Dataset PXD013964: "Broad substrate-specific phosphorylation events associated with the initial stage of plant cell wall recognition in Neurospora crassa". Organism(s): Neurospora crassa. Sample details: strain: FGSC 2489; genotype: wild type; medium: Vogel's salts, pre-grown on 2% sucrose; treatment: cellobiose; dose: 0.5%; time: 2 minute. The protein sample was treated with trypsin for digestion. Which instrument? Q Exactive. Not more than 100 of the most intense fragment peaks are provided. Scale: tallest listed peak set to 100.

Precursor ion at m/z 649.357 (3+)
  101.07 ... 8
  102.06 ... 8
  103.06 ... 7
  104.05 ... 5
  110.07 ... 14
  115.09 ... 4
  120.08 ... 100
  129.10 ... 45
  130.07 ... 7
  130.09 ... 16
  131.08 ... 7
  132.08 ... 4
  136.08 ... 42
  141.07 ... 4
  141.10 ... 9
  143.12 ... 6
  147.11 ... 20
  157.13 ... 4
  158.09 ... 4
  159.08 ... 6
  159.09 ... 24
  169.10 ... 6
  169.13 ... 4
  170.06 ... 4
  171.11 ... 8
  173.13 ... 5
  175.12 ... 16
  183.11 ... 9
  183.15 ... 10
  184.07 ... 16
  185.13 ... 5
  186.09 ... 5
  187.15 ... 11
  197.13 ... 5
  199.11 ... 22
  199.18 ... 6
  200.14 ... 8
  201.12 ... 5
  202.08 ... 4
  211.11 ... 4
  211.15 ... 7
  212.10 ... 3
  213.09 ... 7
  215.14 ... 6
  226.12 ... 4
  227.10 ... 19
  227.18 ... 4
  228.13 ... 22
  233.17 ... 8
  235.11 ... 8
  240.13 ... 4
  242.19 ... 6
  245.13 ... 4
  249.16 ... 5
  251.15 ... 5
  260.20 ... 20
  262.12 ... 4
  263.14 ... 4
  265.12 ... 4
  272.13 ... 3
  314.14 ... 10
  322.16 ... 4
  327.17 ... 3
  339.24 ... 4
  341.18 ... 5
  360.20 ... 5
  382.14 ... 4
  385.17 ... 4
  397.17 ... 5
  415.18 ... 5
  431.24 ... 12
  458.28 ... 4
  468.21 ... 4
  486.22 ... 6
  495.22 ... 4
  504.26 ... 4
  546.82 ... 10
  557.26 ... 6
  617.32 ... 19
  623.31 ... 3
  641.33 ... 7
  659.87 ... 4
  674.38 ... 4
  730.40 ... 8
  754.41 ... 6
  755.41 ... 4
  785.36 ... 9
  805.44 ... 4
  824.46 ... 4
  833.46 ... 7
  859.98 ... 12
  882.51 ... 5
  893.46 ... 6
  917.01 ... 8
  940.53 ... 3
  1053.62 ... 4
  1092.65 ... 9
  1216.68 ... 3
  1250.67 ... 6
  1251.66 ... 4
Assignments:
- 175.12: y1
- 360.20: y3
- 431.24: y4
- 617.32: y5
- 730.40: y6
- 893.46: y7
- 1250.67: y10
- 824.46: y13²⁺
- 859.98: y14²⁺
- 917.01: y15²⁺
- 228.13: b2
- 940.53: b8
- 1053.62: b9
- 158.09: y1-NH3
- 272.13: y2-NH3
- 211.11: b2-NH3
- 200.14: a2
- 101.07: Q immonium
- 120.08: F immonium
- 136.08: Y immonium
- 159.09: W immonium
Sequence: INAQIRPFIYLWAANR
How sure: 90%
Mods: none
Calculated monoisotopic mass: 1945.0686 Da
From protein: ATP-dependent bile acid permease (NCU03591, Q7S770)